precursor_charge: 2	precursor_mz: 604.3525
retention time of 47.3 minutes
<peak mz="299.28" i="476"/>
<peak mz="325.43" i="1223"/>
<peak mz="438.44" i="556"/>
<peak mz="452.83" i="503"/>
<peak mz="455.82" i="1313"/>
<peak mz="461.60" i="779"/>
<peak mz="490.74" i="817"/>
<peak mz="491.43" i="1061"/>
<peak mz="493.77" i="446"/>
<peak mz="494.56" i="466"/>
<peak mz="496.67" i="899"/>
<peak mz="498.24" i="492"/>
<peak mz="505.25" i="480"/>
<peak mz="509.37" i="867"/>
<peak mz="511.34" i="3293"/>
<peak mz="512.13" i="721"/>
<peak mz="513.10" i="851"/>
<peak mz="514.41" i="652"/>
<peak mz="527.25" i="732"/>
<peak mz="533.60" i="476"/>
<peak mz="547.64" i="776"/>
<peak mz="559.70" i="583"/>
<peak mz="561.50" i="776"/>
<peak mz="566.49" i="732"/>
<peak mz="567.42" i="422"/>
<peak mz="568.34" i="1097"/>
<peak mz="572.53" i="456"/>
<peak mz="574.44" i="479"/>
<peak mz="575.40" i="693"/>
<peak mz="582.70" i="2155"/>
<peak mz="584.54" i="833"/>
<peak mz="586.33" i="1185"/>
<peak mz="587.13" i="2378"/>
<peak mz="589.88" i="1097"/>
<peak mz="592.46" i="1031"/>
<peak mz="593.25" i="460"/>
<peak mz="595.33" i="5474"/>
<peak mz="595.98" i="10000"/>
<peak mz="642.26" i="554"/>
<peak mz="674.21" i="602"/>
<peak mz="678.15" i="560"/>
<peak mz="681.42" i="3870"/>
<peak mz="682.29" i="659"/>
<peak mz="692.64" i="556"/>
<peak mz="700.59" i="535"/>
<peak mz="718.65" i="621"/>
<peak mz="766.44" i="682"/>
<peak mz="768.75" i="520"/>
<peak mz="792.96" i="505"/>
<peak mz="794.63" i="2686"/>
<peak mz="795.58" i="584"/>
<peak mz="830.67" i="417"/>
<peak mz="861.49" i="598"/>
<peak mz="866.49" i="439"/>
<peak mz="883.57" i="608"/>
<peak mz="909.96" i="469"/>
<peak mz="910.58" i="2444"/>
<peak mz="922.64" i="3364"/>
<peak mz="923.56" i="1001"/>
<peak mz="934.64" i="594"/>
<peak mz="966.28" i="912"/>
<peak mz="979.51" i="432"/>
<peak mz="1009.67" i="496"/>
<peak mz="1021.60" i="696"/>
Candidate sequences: {"VSVQLDQLTAK(+6.02)": "99%"}
Mods: a heavy SILAC label on K11 | Theoretical neutral mass: 1206.6915 Da | Mass error: -0.9 ppm | Intensity explained: 36% | Bond coverage: 7 of 10 | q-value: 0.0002 | Protein match: Early endosome antigen 1 (Eea1, Q8BL66) | Organism: Mus musculus | Measured neutral mass: 1206.690 Da | Stretches of unproven order: V1-S2, T9-K11
Peak annotations:
595.33  prec-H2O^2
681.42  y6
922.64  y8
511.34  y9^2
794.63  y7
325.43  y3
923.56  y8+i
509.37  b5-H2O
566.49  y5
1021.60  y9
682.29  y6+i
883.57  b8
795.58  y7+i
438.44  y4
866.49  b8-NH3

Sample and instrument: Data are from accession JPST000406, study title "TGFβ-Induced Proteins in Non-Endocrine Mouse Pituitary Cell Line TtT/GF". The sample under study is from Mus musculus. Recorded for this sample: strain: TtT/GF; material: cultured cells; silac mix: vehicle (light) and SB431542 TGFβ receptor I inhibitor (heavy); fraction: fraction 21. Protein cleavage by trypsin. The experiment used LTQ Orbitrap as its mass spectrometer. Fragment masses are of low resolution, good to about 0.5 m/z.